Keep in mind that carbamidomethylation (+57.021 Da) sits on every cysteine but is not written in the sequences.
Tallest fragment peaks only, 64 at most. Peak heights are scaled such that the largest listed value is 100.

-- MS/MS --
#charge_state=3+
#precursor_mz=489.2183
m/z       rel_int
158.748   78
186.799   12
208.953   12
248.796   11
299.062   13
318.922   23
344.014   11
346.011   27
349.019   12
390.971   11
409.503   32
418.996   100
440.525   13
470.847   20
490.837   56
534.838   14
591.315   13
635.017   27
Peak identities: 591.315 y(4)
Best candidate: EMQEDLEEMRR (0.60)
Neutral mass: 1464.633 Da

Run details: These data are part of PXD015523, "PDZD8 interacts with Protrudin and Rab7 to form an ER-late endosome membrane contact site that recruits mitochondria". The material is from Homo sapiens. Experimental condition: strain: HCT116; material: cells; treatment: DSP crosslinking; extract: immunoprecipitation, on-bead tryptic digest. For digestion, trypsin was used. For these measurements the instrument was Q Exactive Plus. Fragment m/z values are singly charged equivalents where a charge could be assigned, and as recorded otherwise.